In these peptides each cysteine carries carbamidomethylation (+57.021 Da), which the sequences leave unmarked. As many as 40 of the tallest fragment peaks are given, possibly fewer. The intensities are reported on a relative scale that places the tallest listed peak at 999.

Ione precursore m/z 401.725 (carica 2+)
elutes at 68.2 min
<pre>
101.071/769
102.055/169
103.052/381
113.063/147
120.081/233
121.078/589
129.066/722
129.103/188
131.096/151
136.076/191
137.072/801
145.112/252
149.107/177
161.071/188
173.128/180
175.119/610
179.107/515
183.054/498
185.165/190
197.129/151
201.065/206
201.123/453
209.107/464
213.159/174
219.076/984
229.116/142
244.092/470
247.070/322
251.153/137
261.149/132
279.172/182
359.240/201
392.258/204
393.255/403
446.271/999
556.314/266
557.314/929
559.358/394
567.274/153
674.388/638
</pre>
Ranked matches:
  GADLSLAR - 99%
Modified residues: none
Formula: C33H59N11O12
Bond coverage: 5 of 7
Order taken from the database: G1-A2, L6-A7
Fragment ions: 446.271 = y4, 101.071 = a2, 129.066 = b2, 674.388 = y6, 175.119 = y1, 244.092 = b3, 559.358 = y5, 359.240 = y3

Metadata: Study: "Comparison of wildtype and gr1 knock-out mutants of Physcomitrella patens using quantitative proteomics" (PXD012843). Sample from Physcomitrium patens. The sample: material: protonema; treatment: high light; time: 1 h; mixed genotypes: wild type background (plastid roGFP2 sensor line) and gr1 knockout. Proteins were cut into peptides with trypsin. Spectra were recorded on Q Exactive using HCD fragmentation.